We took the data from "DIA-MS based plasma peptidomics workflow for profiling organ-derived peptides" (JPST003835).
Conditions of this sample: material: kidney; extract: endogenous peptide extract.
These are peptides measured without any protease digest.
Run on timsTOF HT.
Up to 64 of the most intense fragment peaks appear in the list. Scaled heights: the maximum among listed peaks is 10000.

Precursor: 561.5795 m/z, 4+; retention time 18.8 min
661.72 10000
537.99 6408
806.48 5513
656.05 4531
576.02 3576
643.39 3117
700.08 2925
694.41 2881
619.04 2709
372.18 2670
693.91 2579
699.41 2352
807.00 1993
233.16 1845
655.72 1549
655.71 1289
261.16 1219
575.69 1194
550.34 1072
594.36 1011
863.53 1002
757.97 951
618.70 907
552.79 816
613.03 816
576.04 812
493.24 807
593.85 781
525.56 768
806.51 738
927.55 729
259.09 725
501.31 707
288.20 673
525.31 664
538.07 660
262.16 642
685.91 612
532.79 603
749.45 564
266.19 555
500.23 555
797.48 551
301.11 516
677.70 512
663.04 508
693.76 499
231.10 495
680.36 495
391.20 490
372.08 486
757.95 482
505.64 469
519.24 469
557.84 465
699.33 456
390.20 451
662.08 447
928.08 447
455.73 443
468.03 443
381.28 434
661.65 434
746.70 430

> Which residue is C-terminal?
Arginine [R].

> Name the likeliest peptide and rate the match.
FIEELPKTVSGKVKRNELR, probability 0.99

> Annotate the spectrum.
231.10 -> internal EE-CO | 233.16 -> a2 | 259.09 -> internal EE | 261.16 -> b2 | 288.20 -> y2 | 372.18 -> internal IEE | 390.20 -> b3 | 505.64 -> y13^3 | 519.24 -> b4 | 537.99 -> y14^3 | 550.34 -> y9^2 | 575.69 -> y15^3 | 593.85 -> y10^2 | 594.36 -> y10^2 13C | 618.70 -> y16^3 | 643.39 -> y11^2 | 661.72 -> y17^3 | 693.91 -> y12^2 | 694.41 -> y12^2 13C | 699.41 -> y18^3 | 749.45 -> y13-NH3^2 | 757.95 -> y13^2 | 797.48 -> y6-H2O | 806.48 -> y14^2 | 927.55 -> y16^2

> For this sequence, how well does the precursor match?
Calculated m/z: 561.5772; error: +4.1 ppm.